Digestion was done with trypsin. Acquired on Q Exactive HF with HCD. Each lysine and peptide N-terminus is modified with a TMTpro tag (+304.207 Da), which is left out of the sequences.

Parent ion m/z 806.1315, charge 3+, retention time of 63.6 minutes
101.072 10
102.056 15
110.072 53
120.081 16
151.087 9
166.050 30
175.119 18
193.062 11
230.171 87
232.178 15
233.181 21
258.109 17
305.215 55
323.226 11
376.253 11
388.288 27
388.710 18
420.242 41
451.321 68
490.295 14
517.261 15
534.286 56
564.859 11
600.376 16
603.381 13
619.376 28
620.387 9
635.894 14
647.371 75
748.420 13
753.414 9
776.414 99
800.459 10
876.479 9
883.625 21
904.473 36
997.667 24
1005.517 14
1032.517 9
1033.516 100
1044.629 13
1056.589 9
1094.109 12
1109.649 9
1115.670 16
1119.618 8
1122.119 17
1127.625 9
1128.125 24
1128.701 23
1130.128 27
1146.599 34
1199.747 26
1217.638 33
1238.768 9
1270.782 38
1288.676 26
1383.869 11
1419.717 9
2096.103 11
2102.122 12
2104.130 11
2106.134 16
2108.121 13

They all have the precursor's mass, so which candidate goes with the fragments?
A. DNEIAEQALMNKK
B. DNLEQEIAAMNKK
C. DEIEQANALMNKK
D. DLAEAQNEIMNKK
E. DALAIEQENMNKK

It is B, DNLEQEIAAMNKK.

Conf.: 0.99
Fragment annotation:
mz,ion
451.321,y1
883.625,y2
997.667,y3
1128.701,y4
564.859,y4++
1199.747,y5
600.376,y5++
1270.782,y6
635.894,y6++
1383.869,y7
420.242,b1
534.286,b2
647.371,b3
776.414,b4
904.473,b5
1033.516,b6
1146.599,b7
1217.638,b8
1288.676,b9
1419.717,b10
517.261,b2-NH3
619.376,a3
748.420,a4
876.479,a5
1005.517,a6
800.459,parent-NH3+++
258.109,internal EQ
101.072,immonium Q
102.056,immonium E
305.215,whole tag